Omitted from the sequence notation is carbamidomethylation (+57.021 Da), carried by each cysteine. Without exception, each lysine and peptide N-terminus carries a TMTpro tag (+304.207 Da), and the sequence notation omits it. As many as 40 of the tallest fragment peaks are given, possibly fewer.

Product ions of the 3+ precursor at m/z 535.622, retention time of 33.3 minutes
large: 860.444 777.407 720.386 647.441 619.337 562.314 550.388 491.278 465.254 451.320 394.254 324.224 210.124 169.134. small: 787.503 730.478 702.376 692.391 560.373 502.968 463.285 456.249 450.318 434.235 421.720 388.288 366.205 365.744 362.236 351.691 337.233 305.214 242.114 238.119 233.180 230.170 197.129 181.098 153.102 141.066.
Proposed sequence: GEAGTGT(ph)PVK - almost certain, 99%
Mods: phosphorylation on T7 | Elemental formula: C54[13C]14H116N13[15N]4O24P | Backbone bonds with an ion: 9 of 9 | From protein: 5-oxoprolinase (OPLAH, O14841) | Protein positions: 145-154 | Protein's organism: Homo sapiens | Observed mass: 1603.844 Da | Stretches of unproven order: none
Fragment assignments: 169.134 = int(PV-CO), 197.129 = int(PV), 305.214 = tag ion, 324.224 = y3++, 362.236 = b1, 365.744 = y4-H3PO4++, 394.254 = y5-H3PO4++, 434.235 = y5-H2O++, 451.320 = y1, 463.285 = a2, 491.278 = b2, 502.968 = parent-H3PO4+++, 550.388 = y2, 562.314 = b3, 619.337 = b4, 647.441 = y3, 692.391 = a5, 702.376 = b5-H2O, 720.386 = b5, 730.478 = y4-H3PO4, 777.407 = b6, 787.503 = y5-H3PO4, 860.444 = b7-H3PO4

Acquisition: The material is from Homo sapiens. Digest: trypsin. Peptides were fragmented with HCD and the spectra were recorded on Orbitrap Exploris 480.